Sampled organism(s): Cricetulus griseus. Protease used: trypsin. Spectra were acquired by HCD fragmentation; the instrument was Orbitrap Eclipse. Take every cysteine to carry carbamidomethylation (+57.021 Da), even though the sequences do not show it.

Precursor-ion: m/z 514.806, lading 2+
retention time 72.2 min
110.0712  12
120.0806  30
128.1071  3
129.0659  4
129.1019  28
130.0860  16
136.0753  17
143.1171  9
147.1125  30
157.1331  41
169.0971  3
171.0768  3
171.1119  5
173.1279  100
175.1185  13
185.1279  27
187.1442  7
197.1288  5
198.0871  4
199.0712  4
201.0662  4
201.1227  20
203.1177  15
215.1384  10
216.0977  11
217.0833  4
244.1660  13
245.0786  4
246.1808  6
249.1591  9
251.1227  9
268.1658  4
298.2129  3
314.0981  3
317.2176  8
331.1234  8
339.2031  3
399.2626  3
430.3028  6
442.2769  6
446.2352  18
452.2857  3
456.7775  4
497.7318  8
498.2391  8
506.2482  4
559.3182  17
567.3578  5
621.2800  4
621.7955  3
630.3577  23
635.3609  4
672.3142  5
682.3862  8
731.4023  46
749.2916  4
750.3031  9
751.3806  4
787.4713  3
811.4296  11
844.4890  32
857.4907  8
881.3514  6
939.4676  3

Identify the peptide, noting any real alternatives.
#1 AIITALGVDR 0.99

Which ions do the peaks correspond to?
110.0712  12 ?
120.0806  30 ?
128.1071  3 ?
129.0659  4 ?
129.1019  28 ?
130.0860  16 ?
136.0753  17 ?
143.1171  9 ?
147.1125  30 ?
157.1331  41 a2
169.0971  3 ?
171.0768  3 ?
171.1119  5 ?
173.1279  100 ?
175.1185  13 y1
185.1279  27 b2
187.1442  7 ?
197.1288  5 ?
198.0871  4 ?
199.0712  4 ?
201.0662  4 ?
201.1227  20 ?
203.1177  15 ?
215.1384  10 ?
216.0977  11 ?
217.0833  4 ?
244.1660  13 ?
245.0786  4 ?
246.1808  6 ?
249.1591  9 ?
251.1227  9 ?
268.1658  4 ?
298.2129  3 b3
314.0981  3 ?
317.2176  8 ?
331.1234  8 ?
339.2031  3 ?
399.2626  3 b4
430.3028  6 ?
442.2769  6 ?
446.2352  18 y4
452.2857  3 b5-H2O
456.7775  4 ?
497.7318  8 ?
498.2391  8 ?
506.2482  4 ?
559.3182  17 y5
567.3578  5 ?
621.2800  4 ?
621.7955  3 ?
630.3577  23 y6
635.3609  4 ?
672.3142  5 ?
682.3862  8 ?
731.4023  46 y7
749.2916  4 ?
750.3031  9 ?
751.3806  4 ?
787.4713  3 ?
811.4296  11 ?
844.4890  32 y8
857.4907  8 ?
881.3514  6 ?
939.4676  3 ?